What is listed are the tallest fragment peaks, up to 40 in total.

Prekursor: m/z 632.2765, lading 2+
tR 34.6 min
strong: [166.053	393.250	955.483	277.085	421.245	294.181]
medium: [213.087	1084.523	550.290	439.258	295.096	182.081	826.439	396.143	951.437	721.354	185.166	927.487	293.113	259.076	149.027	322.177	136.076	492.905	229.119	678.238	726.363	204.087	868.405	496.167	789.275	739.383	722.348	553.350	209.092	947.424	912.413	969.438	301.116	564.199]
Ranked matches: {"EPIVENGETEM[Oxidation]": "90%"}
PTMs: oxidation on M11
Chemical formula: C51H82N12O23S
Calculated mass: 1262.5336 Da
Explained intensity: 50%
Protein: Eukaryotic peptide chain release factor GTP-binding subunit ERF3A (GSPT1, P15170)
Position in protein: 5-15
Protein's organism: Homo sapiens
Precursor neutral mass: 1262.538 Da
Fragment ions: 166.05 [y1], 295.10 [y2], 396.14 [y3], 439.26 [b4], 868.41 [b8], 277.09 [y2-H2O], 564.20 [y5-H2O], 678.24 [y6-H2O], 209.09 [b2-H2O], 322.18 [b3-H2O], 421.25 [b4-H2O], 550.29 [b5-H2O], 721.35 [b7-H2O], 951.44 [b9-H2O], 229.12 [internal VE], 301.12 [internal ENG]

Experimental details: Organism: Homo sapiens. Enzyme: none (no digestion step). MS used: Q Exactive.